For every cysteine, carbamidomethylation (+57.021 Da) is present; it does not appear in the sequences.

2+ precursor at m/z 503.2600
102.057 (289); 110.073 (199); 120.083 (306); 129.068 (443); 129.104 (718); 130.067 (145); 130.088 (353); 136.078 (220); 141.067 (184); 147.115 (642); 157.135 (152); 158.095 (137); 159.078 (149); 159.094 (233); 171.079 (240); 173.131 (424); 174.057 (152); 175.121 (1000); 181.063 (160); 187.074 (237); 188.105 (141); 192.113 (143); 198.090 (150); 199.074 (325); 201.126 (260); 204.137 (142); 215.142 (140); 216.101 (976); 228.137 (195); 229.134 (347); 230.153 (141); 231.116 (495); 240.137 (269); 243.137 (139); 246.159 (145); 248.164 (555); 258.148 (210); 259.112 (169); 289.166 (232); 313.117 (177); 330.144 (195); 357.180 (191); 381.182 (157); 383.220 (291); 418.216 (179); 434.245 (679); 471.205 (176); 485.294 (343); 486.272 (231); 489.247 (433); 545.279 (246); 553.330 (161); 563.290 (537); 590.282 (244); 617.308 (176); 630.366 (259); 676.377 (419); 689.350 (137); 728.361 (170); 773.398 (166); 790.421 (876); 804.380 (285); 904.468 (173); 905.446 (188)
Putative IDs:
1. TNNLEWTK (0.99)
Monoisotopic mass: 1004.4927 Da
Intensity explained: 44%
Cleavages seen: 7 of 7
Termini: one end was not made by the enzyme
Order not shown by the fragments: none
Ion assignments: 102.057 -> Imm-E | 129.104 -> y(1)-H2O | 130.088 -> y(1)-NH3 | 147.115 -> y(1) | 159.094 -> Imm-W | 188.105 -> a(2) | 198.090 -> b(2)-H2O | 199.074 -> b(2)-NH3 | 216.101 -> b(2) | 230.153 -> y(2)-H2O | 248.164 -> y(2) | 313.117 -> b(3)-NH3 | 330.144 -> b(3) | 357.180 -> internal NLE | 434.245 -> y(3) | 545.279 -> y(4)-H2O | 563.290 -> y(4) | 676.377 -> y(5) | 773.398 -> y(6)-NH3 | 790.421 -> y(6) | 904.468 -> y(7)

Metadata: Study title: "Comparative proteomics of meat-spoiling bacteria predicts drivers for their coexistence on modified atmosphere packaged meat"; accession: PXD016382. Cleavage enzyme: trypsin. Spectra were recorded on Q Exactive HF-X using HCD fragmentation.